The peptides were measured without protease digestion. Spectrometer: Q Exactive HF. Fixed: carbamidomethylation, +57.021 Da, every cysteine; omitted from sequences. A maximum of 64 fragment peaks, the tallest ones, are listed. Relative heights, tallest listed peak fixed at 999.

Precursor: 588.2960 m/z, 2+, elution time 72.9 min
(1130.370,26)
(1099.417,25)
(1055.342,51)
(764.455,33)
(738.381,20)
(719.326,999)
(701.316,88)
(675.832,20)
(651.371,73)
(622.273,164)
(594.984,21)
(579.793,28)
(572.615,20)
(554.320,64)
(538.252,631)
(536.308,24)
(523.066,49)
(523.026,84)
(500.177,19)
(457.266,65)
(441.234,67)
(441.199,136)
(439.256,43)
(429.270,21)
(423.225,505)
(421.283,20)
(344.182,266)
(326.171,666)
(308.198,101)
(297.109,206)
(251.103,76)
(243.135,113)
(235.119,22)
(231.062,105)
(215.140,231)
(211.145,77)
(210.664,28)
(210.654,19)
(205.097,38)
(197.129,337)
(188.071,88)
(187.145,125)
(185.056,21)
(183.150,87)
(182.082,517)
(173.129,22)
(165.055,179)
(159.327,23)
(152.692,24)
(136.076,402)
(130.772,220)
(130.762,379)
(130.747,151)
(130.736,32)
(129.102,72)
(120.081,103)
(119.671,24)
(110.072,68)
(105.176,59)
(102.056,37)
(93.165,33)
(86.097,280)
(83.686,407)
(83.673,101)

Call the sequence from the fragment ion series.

Precursor at m/z 588.2960 and 2+, hence neutral mass 1174.577 Da.

y-ion series, C-terminus onward, starting at 19.018 (water plus a proton):
y1 182.082: +163.064 = Y
y2 297.109: +115.027 = D
y? 622.273: +325.164 = residues left unassigned
y? 719.326: +97.053 = P
Step from the final y ion to the whole peptide (MH+): 456.26 = residues left unassigned

b ladder as read from the N-terminus, with a proton (1.007) as the base:
b2 215.140: +214.133 = tentatively L/I + T, order unknown
b3 344.182: +129.042 = E
b4 457.266: +113.084 = L/I
b5 554.320: +97.054 = P
b6 651.371: +97.051 = P
b7 764.455: +113.084 = L/I
Remaining mass between the last b ion and MH+ - H2O: 393.12 = residues left unassigned

b 764.455 plus y 297.109 differs from the neutral mass plus two protons by 115.03 = D

Together the steps give [214.133 Da]ELPPLDDY, with each open stretch written as its mass. L stands for leucine or isoleucine, which have the same mass.

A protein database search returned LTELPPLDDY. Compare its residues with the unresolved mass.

214.133 = LT (calculated 214.132)
Whole peptide: calculated 1174.576 Da, measured 1174.577.

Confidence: 0.99
Fragment ions: y6 = 719.326, b3-H2O = 326.171, PPLDD internal = 538.252, y1 = 182.082, PPLD internal = 423.225, immonium Y = 136.076, b2-H2O = 197.129, immonium L/I = 86.097, b3 = 344.182, b2 = 215.140, y2 = 297.109, y5 = 622.273, PLDD internal = 441.199, a2 = 187.145, EL internal = 243.135, DD internal = 231.062, LPP internal = 308.198, y6-H2O = 701.316, LP-CO internal = 183.150, LP internal = 211.145, b6 = 651.371, TELP internal = 441.234, b4 = 457.266, b5 = 554.320, b4-H2O = 439.256, immonium E = 102.056, b7 = 764.455, b5-H2O = 536.308, a4 = 429.270, LPPL internal = 421.283